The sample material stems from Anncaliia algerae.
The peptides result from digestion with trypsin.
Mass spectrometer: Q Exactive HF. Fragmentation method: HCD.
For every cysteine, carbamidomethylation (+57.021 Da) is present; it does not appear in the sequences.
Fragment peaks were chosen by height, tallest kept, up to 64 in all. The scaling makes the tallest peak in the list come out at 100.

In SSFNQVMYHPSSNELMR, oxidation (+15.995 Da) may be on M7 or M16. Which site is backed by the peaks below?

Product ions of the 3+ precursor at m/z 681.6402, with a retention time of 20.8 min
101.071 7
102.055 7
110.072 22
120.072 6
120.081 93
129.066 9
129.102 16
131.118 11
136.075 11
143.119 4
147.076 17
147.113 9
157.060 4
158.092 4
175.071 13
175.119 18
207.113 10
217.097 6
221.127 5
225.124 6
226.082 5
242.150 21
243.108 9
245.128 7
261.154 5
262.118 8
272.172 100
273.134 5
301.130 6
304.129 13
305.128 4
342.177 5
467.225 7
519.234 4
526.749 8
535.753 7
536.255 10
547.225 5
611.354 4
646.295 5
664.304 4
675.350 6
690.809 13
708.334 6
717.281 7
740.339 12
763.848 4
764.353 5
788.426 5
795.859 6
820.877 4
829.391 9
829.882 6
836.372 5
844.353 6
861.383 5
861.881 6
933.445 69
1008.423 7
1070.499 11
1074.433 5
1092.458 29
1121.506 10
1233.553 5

Placement on M7 fits y8^2+ at 467.225, y8 at 933.445 and y9 at 1070.499; placement on M16 does not. M7 carries the modification: SSFNQVM[Oxidation]YHPSSNELMR.

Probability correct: 99%
Marked peaks:
101.07,immonium Q
102.06,immonium E
110.07,immonium H
120.08,immonium F
136.08,immonium Y
147.08,a2
157.06,b2-H2O
158.09,y1-NH3
175.07,b2
175.12,y1
243.11,int NQ
262.12,int FN
273.13,int YH-CO
301.13,int YH
304.13,b3-H2O
342.18,int NQV
467.23,y8^2+
526.75,y9-H2O^2+
535.75,y9^2+
547.23,b5-NH3
646.30,b6-NH3
690.81,y11^2+
708.33,y12-CH4SO^2+
740.34,y12^2+
795.86,y13-NH3^2+
829.39,y14-CH4SO^2+
861.38,y14^2+
861.88,y14^2+ M+1
933.45,y8
1070.50,y9
1092.46,b9-H2O
1233.55,y10